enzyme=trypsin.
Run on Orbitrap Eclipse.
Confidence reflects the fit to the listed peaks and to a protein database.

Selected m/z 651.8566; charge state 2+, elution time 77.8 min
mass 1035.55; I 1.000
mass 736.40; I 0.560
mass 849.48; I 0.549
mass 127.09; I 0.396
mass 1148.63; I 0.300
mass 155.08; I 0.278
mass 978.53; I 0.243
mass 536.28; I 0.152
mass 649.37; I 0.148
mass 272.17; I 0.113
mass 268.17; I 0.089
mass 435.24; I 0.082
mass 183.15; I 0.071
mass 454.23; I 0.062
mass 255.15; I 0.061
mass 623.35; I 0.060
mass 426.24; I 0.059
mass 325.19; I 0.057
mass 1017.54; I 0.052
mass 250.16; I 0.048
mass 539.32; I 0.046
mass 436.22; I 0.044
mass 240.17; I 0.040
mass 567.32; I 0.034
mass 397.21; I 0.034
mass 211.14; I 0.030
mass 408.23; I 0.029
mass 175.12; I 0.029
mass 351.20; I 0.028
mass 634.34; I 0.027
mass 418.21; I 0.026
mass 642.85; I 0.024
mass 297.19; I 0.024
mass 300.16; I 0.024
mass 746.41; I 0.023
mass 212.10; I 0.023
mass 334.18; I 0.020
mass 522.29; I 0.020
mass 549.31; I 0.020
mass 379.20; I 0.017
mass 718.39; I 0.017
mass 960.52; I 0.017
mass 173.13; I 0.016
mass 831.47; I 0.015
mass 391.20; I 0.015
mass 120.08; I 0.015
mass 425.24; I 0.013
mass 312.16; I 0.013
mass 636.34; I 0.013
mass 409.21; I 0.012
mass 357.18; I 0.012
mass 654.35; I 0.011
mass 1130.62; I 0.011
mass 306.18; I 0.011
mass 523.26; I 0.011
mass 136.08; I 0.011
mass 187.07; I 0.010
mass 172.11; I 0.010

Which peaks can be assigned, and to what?
y1 +R 175.12, y2 +P 272.17, y3 +Y 435.24, y4 +T 536.28, y5 +L 649.37, y6 +S 736.40, y7 +L 849.48, y8 +E 978.53, y9 +G 1035.55, y10 +L 1148.63, y11++ +P 623.35, b2 +GP 155.08, b3 +L 268.17, b4 +G 325.19, b5 +E 454.23, b6 +L 567.32, b7 +S 654.35, y2-NH3 255.15, y3-NH3 418.21, y6-H2O 718.39, y7-H2O 831.47, y8-H2O 960.52, y9-H2O 1017.54, y10-H2O 1130.62, b3-H2O 250.16, b5-H2O 436.22, b6-H2O 549.31, b7-H2O 636.34, a2 127.09, a3 240.17, a4 297.19, a5 426.24, a6 539.32, precursor-H2O++ 642.85, PL-CO internal 183.15, GE internal 187.07, PL internal 211.14, LGE internal 300.16, PLGE internal 397.21, Y immonium 136.08

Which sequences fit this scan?
GPLGELSLTYPR
Match probability: 0.99
Other candidates: n/a

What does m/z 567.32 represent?
m/z 567.32 corresponds to b6, i.e. the first 6 residues (GPLGEL), charge 1+.